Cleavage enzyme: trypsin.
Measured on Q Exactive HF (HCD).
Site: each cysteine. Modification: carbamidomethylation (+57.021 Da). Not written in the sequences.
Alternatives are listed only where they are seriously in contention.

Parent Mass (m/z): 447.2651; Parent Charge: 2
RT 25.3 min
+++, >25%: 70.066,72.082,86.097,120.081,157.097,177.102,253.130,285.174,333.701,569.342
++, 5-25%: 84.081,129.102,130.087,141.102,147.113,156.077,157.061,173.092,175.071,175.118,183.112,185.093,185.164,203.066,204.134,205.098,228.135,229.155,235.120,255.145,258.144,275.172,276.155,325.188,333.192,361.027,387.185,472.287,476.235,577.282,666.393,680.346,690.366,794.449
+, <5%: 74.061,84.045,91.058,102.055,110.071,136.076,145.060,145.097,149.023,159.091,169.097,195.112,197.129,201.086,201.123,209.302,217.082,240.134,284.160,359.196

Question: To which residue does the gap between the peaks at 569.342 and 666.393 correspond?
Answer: The gap amounts to 97.051; the matching residue is proline (P) at residue mass 97.053.

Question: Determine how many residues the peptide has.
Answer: It has 9 residues.

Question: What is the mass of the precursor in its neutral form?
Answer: A neutral mass of 892.516 Da follows from (m/z − 1.00728) × 2.

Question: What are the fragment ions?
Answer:
y1	175.118
y4	472.287
y5	569.342
y5++	285.174
y6	666.393
y6++	333.701
y8	794.449
b2	157.097
b3	228.135
b4	325.188
y2-NH3	255.145
a2	129.102
int(AP-CO)	141.102
int(AP)	169.097
int(SL-H2O)	183.112
int(PS)	185.093
int(PP)	195.112
int(SL)	201.123
imm. P	70.066
imm. V	72.082
imm. L/I	86.097

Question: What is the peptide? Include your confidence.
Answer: VGAPPSLPR (confidence 99%)

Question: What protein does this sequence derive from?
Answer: non-specific serine/threonine protein kinase (SIK3, A0ABI7YDG5), residues 460 to 468.

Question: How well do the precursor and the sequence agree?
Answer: Theory gives m/z 447.2638; the error is then +2.9 ppm.